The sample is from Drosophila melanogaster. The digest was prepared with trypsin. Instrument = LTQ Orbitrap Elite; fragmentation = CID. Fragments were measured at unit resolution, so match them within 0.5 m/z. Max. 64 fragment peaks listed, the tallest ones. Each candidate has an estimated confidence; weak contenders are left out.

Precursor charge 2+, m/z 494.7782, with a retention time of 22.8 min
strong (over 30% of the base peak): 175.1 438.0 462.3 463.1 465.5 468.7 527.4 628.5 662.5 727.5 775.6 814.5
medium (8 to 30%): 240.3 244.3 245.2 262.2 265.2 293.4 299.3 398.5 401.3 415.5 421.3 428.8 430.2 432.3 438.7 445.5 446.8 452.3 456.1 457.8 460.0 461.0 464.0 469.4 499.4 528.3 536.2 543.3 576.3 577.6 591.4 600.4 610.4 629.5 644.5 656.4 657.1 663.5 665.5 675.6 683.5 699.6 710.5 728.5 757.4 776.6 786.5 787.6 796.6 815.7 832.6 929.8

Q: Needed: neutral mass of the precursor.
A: In daltons, 987.542, from (m/z − 1.00728) × 2.

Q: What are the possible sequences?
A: RLKEAESR
Assignment confidence: 0.98
Lower-ranked matches: none in contention

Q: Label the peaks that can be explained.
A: 175.1 y1 +R, 262.2 y2 +S, 462.3 y4 +AE, 591.4 y5 +E, 832.6 y7 +LK, 398.5 b3 +RLK, 527.4 b4 +E, 727.5 b6 +AE, 814.5 b7 +S, 245.2 y2-NH3, 710.5 b6-NH3, 796.6 b7-H2O, 463.1 y4 isotope, 528.3 b4 isotope, 728.5 b6 isotope, 815.7 b7 isotope